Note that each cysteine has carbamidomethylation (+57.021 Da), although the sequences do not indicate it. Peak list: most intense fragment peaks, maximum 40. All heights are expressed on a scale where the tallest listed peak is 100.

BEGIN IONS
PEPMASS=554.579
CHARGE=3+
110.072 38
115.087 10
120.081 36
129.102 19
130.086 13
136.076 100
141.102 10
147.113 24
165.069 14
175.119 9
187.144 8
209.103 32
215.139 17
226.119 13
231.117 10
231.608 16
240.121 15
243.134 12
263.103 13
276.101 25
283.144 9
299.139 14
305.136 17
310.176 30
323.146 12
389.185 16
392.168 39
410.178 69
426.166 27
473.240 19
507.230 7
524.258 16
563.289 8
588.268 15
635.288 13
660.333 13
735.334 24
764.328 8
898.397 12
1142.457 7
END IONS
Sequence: HANSPQEYFDYYK
Chance of being right: 99%
PTMs: none; Elemental formula: C77H100N18O24; Share of listed intensity explained: 72%; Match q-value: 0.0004
Assignments: {"y1": 147.113, "y2": 310.176, "y3": 473.240, "y4": 588.268, "y5": 735.334, "y6": 898.397, "b2": 209.103, "b3": 323.146, "b4": 410.178, "b5": 507.230, "b6": 635.288, "b7": 764.328, "y1-H2O": 129.102, "y1-NH3": 130.086, "b3-H2O": 305.136, "b4-H2O": 392.168, "int(PQ)": 226.119, "int(FD)": 263.103, "int(YFD)": 426.166, "immonium H": 110.072, "immonium F": 120.081, "immonium Y": 136.076}

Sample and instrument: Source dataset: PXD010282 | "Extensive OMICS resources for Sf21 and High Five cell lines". Species listed for the study: Spodoptera frugiperda and Trichoplusia ni. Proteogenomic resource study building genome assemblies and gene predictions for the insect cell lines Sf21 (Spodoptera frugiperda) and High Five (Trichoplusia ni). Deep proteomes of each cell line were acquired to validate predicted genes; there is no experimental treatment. Recorded for this sample: strain: Sf21; material: cells; extract: tryptic peptides, high pH reversed-phase prefractionated; method: MaxQuant Andromeda peak list, HCD FTMS. The peptides come from proteins digested with trypsin. The peak lists were processed by MaxQuant, which moves fragments of known charge to their 1+ m/z.